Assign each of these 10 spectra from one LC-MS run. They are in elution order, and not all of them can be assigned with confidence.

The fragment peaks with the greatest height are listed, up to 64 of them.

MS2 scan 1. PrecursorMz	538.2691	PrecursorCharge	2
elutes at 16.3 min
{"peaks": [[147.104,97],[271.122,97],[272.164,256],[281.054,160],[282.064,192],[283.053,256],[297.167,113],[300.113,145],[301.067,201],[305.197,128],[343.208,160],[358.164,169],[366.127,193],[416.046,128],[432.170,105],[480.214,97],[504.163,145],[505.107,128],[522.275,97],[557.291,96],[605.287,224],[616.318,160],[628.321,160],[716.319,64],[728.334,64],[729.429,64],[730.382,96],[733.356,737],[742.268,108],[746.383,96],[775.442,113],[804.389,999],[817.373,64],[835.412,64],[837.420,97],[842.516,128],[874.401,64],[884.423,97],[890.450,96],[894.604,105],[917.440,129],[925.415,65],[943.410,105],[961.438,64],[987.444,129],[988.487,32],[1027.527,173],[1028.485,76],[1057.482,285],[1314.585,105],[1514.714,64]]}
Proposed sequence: SAIAGANGESAK, probability 55%
Marked peaks: 605.287 is y6, 733.356 is y8, 804.389 is y9, 988.487 is y11, 272.164 is b3, 716.319 is y8-NH3

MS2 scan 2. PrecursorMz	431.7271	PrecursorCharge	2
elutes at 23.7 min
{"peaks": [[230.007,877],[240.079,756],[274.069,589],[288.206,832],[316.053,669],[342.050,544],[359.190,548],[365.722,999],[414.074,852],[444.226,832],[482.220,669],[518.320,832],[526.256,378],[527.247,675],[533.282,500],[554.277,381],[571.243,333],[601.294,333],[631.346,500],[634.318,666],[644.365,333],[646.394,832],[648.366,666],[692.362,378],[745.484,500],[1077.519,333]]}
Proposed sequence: none found

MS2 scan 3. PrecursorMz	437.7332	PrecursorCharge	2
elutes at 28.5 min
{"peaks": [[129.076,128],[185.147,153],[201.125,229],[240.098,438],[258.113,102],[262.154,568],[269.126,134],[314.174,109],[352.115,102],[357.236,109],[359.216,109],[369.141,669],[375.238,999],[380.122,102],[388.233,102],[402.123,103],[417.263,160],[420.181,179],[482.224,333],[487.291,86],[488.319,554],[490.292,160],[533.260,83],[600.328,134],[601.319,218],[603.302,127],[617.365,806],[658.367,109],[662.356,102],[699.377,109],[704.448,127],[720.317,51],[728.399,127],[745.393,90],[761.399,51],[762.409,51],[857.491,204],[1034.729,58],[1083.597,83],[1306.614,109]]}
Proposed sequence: EQEILSR, probability 85%
Modifications: none | Molecular formula: C36H63N11O14 | Monoisotopic mass: 873.4556 Da | Bonds covered: 4 of 6
Marked peaks: 262.154 is y2, 375.238 is y3, 488.319 is y4, 617.365 is y5, 258.113 is b2, 600.328 is y5-NH3, 728.399 is y6-NH3, 240.098 is b2-H2O, 369.141 is b3-H2O, 482.224 is b4-H2O, 201.125 is LS internal

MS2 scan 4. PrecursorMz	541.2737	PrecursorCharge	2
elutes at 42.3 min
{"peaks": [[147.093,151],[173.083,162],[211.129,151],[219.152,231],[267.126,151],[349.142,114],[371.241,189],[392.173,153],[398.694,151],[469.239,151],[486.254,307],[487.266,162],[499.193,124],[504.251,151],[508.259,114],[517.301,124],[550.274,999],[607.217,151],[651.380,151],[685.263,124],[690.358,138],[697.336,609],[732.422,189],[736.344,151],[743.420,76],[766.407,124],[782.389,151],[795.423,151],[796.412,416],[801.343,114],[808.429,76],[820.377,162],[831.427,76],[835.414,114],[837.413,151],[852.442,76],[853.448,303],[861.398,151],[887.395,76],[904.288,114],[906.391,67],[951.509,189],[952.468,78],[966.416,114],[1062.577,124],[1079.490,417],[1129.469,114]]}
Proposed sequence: not identified

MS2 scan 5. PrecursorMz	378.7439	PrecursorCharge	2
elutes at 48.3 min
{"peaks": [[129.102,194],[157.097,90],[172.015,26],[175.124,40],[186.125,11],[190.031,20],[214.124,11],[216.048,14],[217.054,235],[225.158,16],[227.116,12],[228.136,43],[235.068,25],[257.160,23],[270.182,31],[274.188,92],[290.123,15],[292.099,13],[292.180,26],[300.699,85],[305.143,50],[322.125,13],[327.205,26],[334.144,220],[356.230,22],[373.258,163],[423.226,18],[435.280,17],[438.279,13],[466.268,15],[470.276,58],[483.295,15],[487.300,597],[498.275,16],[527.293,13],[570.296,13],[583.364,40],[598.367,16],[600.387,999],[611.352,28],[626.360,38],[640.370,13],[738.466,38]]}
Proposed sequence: GVLNVVR, probability 70%
Marked peaks: 274.188 is y2, 373.258 is y3, 487.300 is y4, 600.387 is y5, 300.699 is y5(2+), 157.097 is b2, 270.182 is b3, 483.295 is b5, 257.160 is y2-NH3, 356.230 is y3-NH3, 470.276 is y4-NH3, 583.364 is y5-NH3, 292.180 is y5-NH3(2+), 466.268 is b5-NH3, 129.102 is a2, 228.136 is LN internal, 327.205 is VLN internal

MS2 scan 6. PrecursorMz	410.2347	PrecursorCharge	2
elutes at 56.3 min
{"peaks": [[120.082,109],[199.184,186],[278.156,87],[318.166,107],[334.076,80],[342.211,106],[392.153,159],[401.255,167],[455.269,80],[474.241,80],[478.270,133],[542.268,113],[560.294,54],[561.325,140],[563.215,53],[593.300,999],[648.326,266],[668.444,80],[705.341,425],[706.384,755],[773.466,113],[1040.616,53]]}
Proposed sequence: ILDSIMK, probability 90%
Modifications: none | Molecular formula: C36H66N8O11S | Monoisotopic mass: 818.4572 Da | Bonds covered: 4 of 6
Marked peaks: 278.156 is y2, 478.270 is y4, 593.300 is y5, 706.384 is y6

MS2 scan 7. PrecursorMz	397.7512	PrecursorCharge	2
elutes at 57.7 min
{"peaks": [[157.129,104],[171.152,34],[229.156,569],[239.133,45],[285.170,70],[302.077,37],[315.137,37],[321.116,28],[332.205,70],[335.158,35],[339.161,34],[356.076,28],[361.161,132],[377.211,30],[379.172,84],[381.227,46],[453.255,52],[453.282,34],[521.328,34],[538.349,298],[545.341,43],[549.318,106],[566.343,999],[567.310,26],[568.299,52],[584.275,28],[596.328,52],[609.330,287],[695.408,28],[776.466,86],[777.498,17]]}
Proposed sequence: QRPALPL, probability 55%
Marked peaks: 229.156 is y2, 285.170 is b2, 453.255 is b4, 566.343 is b5, 332.205 is b6(2+), 549.318 is b5-NH3, 538.349 is a5

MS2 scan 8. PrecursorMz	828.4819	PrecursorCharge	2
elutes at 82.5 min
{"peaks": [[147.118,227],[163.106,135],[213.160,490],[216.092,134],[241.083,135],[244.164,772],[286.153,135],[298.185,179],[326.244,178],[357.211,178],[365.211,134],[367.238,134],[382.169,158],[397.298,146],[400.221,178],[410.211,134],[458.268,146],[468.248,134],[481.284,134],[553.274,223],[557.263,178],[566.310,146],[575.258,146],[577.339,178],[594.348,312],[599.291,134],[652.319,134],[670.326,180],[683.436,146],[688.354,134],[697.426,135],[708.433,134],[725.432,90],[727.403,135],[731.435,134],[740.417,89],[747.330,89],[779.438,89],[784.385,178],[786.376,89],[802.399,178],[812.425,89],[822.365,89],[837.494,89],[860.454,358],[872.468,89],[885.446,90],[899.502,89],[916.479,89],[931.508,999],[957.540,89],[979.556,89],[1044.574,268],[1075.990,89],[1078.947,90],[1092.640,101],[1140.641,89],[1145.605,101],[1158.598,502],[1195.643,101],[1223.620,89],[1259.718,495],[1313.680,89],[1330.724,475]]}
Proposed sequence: VILATNIAESSVTIPK, probability 70%
Marked peaks: 244.164 is y2, 731.435 is y7, 931.508 is y9, 1330.724 is y13, 213.160 is b2, 326.244 is b3, 1140.641 is y11-H2O, 1313.680 is y13-NH3, 708.433 is b7-NH3, 400.221 is LATN internal

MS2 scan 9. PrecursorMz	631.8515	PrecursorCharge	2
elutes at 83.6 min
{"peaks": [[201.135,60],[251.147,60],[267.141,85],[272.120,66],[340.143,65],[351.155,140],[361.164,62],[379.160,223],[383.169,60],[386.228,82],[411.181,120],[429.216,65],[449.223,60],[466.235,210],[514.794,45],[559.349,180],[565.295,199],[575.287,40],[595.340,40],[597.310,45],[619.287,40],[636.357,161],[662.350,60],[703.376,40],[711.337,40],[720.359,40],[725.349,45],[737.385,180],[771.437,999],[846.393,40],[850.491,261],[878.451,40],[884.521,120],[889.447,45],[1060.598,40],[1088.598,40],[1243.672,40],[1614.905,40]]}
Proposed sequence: SSGFIPDAISLR, probability 75%
Marked peaks: 559.349 is y5, 771.437 is y7, 386.228 is y7(2+), 884.521 is y8, 1088.598 is y10, 379.160 is b4

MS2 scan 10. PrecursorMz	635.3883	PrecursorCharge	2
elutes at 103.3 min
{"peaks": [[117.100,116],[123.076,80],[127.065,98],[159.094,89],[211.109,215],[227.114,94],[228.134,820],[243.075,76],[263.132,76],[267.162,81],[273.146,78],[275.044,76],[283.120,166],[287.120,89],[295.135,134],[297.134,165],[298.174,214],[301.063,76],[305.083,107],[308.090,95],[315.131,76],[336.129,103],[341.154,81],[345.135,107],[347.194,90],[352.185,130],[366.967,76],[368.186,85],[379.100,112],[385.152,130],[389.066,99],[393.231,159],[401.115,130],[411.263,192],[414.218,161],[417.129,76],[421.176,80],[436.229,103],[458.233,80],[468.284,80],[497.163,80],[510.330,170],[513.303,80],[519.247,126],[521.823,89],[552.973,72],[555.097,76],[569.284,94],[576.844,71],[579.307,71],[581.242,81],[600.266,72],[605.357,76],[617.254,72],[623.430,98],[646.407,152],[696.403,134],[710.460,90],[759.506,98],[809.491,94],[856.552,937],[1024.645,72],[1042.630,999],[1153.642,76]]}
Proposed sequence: VQWPLSIVISK, probability 65%
Marked peaks: 646.407 is y6, 759.506 is y7, 856.552 is y8, 1042.630 is y9, 521.823 is y9(2+), 228.134 is b2, 414.218 is b3, 513.303 is y9-NH3(2+), 1153.642 is y10-NH3, 576.844 is y10-H2O(2+), 211.109 is b2-NH3, 298.174 is PLS internal, 411.263 is PLSI internal, 510.330 is PLSIV internal, 159.094 is Imm-W

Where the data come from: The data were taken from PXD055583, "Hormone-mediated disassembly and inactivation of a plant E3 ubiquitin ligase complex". The sample comes from Arabidopsis thaliana. The study asks how the hormone abscisic acid (ABA) stabilizes its receptor PYL8 by affecting the assembly of CRL4-CDDD E3 ubiquitin ligase complexes and their association with the COP9 signalosome (CSN) in Arabidopsis. Proteomic analysis was used to identify proteins associated with these complexes. Samples loaded on concentrator gel, in-gel trypsin digestion (Bruker Proteineer); nanoLC on BEH C18 column, 150 min gradient; TripleTOF 5600, positive ESI, information-dependent acquisition. Enzyme: trypsin. Run on TripleTOF 5600.